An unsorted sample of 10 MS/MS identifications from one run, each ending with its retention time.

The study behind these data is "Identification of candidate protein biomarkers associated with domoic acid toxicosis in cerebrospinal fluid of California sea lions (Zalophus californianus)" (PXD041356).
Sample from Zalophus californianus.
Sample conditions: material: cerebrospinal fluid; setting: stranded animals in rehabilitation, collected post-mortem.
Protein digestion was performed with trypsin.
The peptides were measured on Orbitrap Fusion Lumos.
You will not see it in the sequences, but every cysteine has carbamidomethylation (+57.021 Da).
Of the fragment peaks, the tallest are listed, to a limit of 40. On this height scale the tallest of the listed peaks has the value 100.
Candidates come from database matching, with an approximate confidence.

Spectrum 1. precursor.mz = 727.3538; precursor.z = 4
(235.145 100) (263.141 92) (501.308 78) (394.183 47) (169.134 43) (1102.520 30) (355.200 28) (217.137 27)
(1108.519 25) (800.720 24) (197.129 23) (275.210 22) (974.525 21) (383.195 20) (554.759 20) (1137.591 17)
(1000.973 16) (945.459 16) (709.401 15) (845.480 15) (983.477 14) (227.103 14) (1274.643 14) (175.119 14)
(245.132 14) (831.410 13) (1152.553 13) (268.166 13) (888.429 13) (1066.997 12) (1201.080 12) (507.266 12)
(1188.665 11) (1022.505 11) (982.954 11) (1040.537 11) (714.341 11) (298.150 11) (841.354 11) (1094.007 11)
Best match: YVMLPVADQNNCVQHYEGSTVPEKK
P(correct): 0.99
Not ruled out: none found
Peak assignments:
- 275.210: y2+ +KK
- 501.308: y4+ +PE
- 845.480: y8+
- 974.525: y9+ +E
- 1137.591: y10+ +Y
- 1274.643: y11+ +H
- 831.410: y14++ +CVQ
- 888.429: y15++ +N
- 945.459: y16++ +N
- 1066.997: y18++ +DQ
- 1102.520: y19++ +A
- 800.720: y21+++ +PV
- 263.141: b2+ +YV
- 394.183: b3+ +M
- 507.266: b4+ +L
- 1000.973: y17-NH3++
- 1094.007: y19-NH3++
- 245.132: b2-H2O+
- 235.145: a2+
- 169.134: int(PV-CO)
- 197.129: int(PV)
- 227.103: int(PE)
- 268.166: int(PVA)
- 355.200: int(PEK)
- 383.195: int(PVAD)
tR = 49.1 min

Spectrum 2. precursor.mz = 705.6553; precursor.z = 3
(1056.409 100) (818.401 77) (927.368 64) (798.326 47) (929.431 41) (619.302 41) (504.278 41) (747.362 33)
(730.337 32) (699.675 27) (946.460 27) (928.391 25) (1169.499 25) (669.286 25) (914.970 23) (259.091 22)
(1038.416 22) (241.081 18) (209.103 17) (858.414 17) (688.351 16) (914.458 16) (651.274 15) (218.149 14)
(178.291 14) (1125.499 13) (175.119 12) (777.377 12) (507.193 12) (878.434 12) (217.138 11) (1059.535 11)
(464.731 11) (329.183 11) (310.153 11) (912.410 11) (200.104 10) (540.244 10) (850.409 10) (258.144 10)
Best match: AHTETEEEELQAQDGTQAK
P(correct): 0.99
Not ruled out: none found
Peak assignments:
- 218.149: y2+ +AK
- 504.278: y5+ +GTQ
- 619.302: y6+ +D
- 747.362: y7+ +Q
- 818.401: y8+ +A
- 946.460: y9+ +Q
- 1059.535: y10+ +L
- 209.103: b2+ +AH
- 310.153: b3+ +T
- 540.244: b5+ +ET
- 669.286: b6+ +E
- 798.326: b7+ +E
- 927.368: b8+ +E
- 1056.409: b9+ +E
- 1169.499: b10+ +L
- 329.183: y3-NH3+
- 730.337: y7-NH3+
- 929.431: y9-NH3+
- 464.731: y9-H2O++
- 651.274: b6-H2O+
- 200.104: int(QA)
- 241.081: int(EE-H2O)
- 259.091: int(EE)
tR = 30.2 min

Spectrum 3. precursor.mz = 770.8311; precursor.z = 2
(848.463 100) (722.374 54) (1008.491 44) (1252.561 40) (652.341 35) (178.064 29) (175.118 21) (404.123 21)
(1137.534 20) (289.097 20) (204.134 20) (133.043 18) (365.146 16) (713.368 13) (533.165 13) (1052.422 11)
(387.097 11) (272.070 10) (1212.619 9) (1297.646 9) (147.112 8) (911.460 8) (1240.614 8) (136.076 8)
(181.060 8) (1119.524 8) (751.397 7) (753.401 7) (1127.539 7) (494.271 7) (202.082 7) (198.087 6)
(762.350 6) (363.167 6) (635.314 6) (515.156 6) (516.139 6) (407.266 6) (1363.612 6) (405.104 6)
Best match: CQDECPVGTYGVR
P(correct): 0.99
Not ruled out: none found
Peak assignments:
- 175.118: y1+ +R
- 494.271: y4+ +YGV
- 652.341: y6+ +GT
- 848.463: y8+ +PV
- 1008.491: y9+ +C
- 1137.534: y10+ +E
- 1252.561: y11+ +D
- 289.097: b2+ +CQ
- 404.123: b3+ +D
- 533.165: b4+ +E
- 635.314: y6-NH3+
- 1119.524: y10-H2O+
- 272.070: b2-NH3+
- 387.097: b3-NH3+
- 515.156: b4-H2O+
- 516.139: b4-NH3+
- 133.043: a1+
- 405.104: int(DEC)
- 136.076: imm. Y
tR = 38.4 min

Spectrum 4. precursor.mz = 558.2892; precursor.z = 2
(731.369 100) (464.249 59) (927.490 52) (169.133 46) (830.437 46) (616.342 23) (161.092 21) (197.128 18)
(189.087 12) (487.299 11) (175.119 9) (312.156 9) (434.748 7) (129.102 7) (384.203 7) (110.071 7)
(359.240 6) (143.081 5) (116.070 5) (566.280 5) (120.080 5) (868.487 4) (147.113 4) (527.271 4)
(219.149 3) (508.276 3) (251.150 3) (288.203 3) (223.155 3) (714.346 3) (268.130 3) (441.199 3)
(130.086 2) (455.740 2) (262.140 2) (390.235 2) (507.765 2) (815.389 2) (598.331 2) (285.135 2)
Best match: TSPVDEQALR
P(correct): 0.99
Not ruled out: none found
Peak assignments:
- 175.119: y1+ +R
- 288.203: y2+ +L
- 359.240: y3+ +A
- 487.299: y4+ +Q
- 616.342: y5+ +E
- 731.369: y6+ +D
- 830.437: y7+ +V
- 927.490: y8+ +P
- 464.249: y8++
- 507.765: y9++ +S
- 189.087: b2+ +TS
- 598.331: y5-H2O+
- 714.346: y6-NH3+
- 455.740: y8-NH3++
- 268.130: b3-H2O+
- 161.092: a2+
- 169.133: int(PV-CO)
- 197.128: int(PV)
- 312.156: int(PVD)
- 441.199: int(PVDE)
tR = 33.8 min

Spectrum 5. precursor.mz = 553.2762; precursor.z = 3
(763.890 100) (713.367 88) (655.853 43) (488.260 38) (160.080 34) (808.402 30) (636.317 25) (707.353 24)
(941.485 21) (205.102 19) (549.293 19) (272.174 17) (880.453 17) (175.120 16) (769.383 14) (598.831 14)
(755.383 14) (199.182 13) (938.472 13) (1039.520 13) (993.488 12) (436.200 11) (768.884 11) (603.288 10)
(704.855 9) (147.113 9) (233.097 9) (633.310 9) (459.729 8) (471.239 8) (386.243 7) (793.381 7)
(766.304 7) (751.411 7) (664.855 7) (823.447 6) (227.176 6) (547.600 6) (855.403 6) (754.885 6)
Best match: MTDNVRPLQDQGQR
P(correct): 0.99
Not ruled out: none found
Peak assignments:
- 175.120: y1+ +R
- 488.260: y4+ +QGQ
- 603.288: y5+ +D
- 941.485: y8+ +PLQ
- 549.293: y9++ +R
- 598.831: y10++ +V
- 655.853: y11++ +N
- 713.367: y12++ +D
- 763.890: y13++ +T
- 233.097: b2+ +MT
- 704.855: y12-NH3++
- 754.885: y13-H2O++
- 755.383: y13-NH3++
- 205.102: a2+
- 547.600: prec-NH3+++
tR = 30.8 min

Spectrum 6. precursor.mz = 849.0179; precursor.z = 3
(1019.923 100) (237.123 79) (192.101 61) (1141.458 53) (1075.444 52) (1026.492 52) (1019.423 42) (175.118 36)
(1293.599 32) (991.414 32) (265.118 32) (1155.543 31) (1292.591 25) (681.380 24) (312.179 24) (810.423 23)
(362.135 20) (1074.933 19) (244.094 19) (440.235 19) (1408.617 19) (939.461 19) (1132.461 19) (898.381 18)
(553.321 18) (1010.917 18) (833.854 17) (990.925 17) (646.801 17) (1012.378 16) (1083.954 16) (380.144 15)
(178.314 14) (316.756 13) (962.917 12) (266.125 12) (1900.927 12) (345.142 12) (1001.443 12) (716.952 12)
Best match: YTDQGGEEEEDHESEEQLQHR
P(correct): 0.99
Not ruled out: none found
Peak assignments:
- 175.118: y1+ +R
- 312.179: y2+ +H
- 440.235: y3+ +Q
- 553.321: y4+ +L
- 681.380: y5+ +Q
- 810.423: y6+ +E
- 939.461: y7+ +E
- 1026.492: y8+ +S
- 1155.543: y9+ +E
- 1292.591: y10+ +H
- 646.801: y10++
- 1019.423: y17++
- 265.118: b2+ +YT
- 380.144: b3+ +D
- 1010.917: y17-NH3++
- 1074.933: y18-NH3++
- 1132.461: y19-NH3++
- 362.135: b3-H2O+
- 237.123: a2+
- 244.094: int(DQ)
- 266.125: int(QH)
- 345.142: int(TDQ)
- 1019.923: y17++ isotope
- 1293.599: y10+ isotope
tR = 29.1 min

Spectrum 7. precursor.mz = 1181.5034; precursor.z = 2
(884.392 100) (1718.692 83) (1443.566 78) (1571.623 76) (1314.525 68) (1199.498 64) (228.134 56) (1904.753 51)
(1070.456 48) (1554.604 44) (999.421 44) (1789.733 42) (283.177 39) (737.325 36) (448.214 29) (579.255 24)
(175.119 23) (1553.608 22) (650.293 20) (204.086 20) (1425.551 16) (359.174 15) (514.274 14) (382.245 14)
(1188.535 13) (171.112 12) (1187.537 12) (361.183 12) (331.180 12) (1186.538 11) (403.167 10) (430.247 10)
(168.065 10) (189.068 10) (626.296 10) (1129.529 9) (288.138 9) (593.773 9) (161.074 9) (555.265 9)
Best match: GLGMVDAFQEDEADFSAMSGER
P(correct): 0.99
Not ruled out: none found
Peak assignments:
- 175.119: y1+ +R
- 361.183: y3+ +GE
- 448.214: y4+ +S
- 579.255: y5+ +M
- 650.293: y6+ +A
- 737.325: y7+ +S
- 884.392: y8+ +F
- 999.421: y9+ +D
- 1070.456: y10+ +A
- 1199.498: y11+ +E
- 1314.525: y12+ +D
- 1443.566: y13+ +E
- 1571.623: y14+ +Q
- 1718.692: y15+ +F
- 1789.733: y16+ +A
- 1904.753: y17+ +D
- 171.112: b2+ +GL
- 228.134: b3+ +G
- 359.174: b4+ +M
- 1425.551: y13-H2O+
- 1553.608: y14-H2O+
- 1554.604: y14-NH3+
- 626.296: b7-H2O+
- 331.180: a4+
- 161.074: int(GM-CO)
- 189.068: int(GM)
- 288.138: int(GMV)
- 403.167: int(GMVD)
tR = 71.9 min

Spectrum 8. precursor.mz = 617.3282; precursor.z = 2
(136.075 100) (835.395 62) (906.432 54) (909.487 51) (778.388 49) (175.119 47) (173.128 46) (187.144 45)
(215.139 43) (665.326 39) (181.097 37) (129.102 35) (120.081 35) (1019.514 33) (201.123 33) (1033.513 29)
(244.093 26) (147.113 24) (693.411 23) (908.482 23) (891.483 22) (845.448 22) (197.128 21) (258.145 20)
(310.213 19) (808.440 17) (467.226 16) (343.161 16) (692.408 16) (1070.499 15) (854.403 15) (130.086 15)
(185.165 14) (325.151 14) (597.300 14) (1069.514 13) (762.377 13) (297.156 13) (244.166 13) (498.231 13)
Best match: LTLAGPVDYER
P(correct): 0.99
Not ruled out: none found
Peak assignments:
- 175.119: y1+ +R
- 467.226: y3+ +YE
- 835.395: y7+
- 906.432: y8+ +A
- 1019.514: y9+ +L
- 215.139: b2+ +LT
- 197.128: b2-H2O+
- 310.213: b3-H2O+
- 187.144: a2+
- 136.075: imm. Y
tR = 51.2 min

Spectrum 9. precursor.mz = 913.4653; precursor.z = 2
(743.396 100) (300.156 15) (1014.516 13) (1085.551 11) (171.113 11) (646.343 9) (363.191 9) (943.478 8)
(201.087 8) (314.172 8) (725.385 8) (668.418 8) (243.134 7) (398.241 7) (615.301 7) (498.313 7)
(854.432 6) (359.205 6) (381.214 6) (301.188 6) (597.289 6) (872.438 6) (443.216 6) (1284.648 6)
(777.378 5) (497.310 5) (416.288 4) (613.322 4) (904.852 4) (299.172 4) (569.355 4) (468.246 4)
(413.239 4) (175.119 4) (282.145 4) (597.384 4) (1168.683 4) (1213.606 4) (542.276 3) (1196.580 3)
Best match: VAELEAQAAAEPPSVSEK
P(correct): 0.99
Not ruled out: none found
Peak assignments:
- 363.191: y3+ +SEK
- 646.343: y6+ +PSV
- 743.396: y7+ +P
- 872.438: y8+ +E
- 943.478: y9+ +A
- 1014.516: y10+ +A
- 1085.551: y11+ +A
- 1213.606: y12+ +Q
- 1284.648: y13+ +A
- 171.113: b2+ +VA
- 300.156: b3+ +E
- 413.239: b4+ +L
- 613.322: b6+ +EA
- 725.385: y7-H2O+
- 854.432: y8-H2O+
- 1196.580: y12-NH3+
- 282.145: b3-H2O+
- 201.087: int(AE)
- 243.134: int(EL)
- 314.172: int(AEL)
- 381.214: int(PPSV)
- 443.216: int(AELE)
- 468.246: int(PPSVS)
- 597.289: int(PPSVSE)
tR = 44.5 min

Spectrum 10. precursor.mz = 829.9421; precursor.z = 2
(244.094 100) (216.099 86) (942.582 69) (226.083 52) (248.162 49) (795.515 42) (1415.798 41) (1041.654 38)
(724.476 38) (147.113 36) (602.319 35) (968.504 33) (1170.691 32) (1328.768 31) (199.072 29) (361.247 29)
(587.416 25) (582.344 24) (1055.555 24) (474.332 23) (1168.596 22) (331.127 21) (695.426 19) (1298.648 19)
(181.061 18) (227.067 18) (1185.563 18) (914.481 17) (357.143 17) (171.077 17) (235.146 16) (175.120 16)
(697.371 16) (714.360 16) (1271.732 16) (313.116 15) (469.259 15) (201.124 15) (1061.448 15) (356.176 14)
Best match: NESGTEVFAHLLLTK
P(correct): 0.99
Not ruled out: none found
Peak assignments:
- 147.113: y1+ +K
- 248.162: y2+ +T
- 361.247: y3+ +L
- 474.332: y4+ +L
- 587.416: y5+ +L
- 724.476: y6+ +H
- 795.515: y7+ +A
- 942.582: y8+ +F
- 1041.654: y9+ +V
- 1170.691: y10+ +E
- 1271.732: y11+ +T
- 1328.768: y12+ +G
- 1415.798: y13+ +S
- 244.094: b2+ +NE
- 331.127: b3+ +S
- 1185.563: b11+
- 1298.648: b12+ +L
- 226.083: b2-H2O+
- 227.067: b2-NH3+
- 313.116: b3-H2O+
- 216.099: a2+
- 356.176: int(FAH)
- 469.259: int(FAHL)
tR = 65.4 min